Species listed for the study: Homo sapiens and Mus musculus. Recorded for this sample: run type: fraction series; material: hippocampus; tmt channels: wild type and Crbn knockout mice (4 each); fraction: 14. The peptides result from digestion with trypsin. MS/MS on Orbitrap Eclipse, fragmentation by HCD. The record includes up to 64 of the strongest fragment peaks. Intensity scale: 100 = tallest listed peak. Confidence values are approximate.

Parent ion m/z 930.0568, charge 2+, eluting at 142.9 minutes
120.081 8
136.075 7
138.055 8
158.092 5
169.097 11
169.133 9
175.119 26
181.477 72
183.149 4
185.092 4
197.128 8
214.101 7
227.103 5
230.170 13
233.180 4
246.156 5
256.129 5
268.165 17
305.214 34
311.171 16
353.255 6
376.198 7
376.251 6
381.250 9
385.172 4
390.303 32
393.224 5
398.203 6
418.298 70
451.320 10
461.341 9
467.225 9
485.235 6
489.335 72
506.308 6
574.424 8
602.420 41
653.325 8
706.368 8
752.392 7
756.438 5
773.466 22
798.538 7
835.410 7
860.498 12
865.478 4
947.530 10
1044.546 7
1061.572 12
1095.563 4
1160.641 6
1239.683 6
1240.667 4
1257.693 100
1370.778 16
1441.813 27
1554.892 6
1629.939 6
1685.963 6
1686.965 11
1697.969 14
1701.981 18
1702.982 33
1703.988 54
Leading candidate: [TMTpro]-LALPVNSSPAVIFAR
ID confidence: firm, 99%
Modifications: a TMTpro tag on the N-terminus; Molecular formula: C80[13C]7H144N20[15N]2O22; Bonds covered: 12 of 14; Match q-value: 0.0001; Observed mass: 1858.099 Da; Order not fixed by the main ion series: P9-V11
Annotation:
mz,ion
175.119,y1
246.156,y2
393.224,y3
506.308,y4
773.466,y7
860.498,y8
947.530,y9
1061.572,y10
1160.641,y11
1257.693,y12
1370.778,y13
1441.813,y14
418.298,b1
489.335,b2
602.420,b3
798.538,b5
158.092,y1-NH3
376.198,y3-NH3
756.438,y7-NH3
1044.546,y10-NH3
1239.683,y12-H2O
1240.667,y12-NH3
390.303,a1
461.341,a2
574.424,a3
169.097,int. PA
169.133,int. PV-CO
185.092,int. SP
197.128,int. PV
256.129,int. SPA
268.165,int. PAV
311.171,int. PVN
381.250,int. ALPV
398.203,int. PVNS
485.235,int. PVNSS
120.081,Imm-F
305.214,tag ion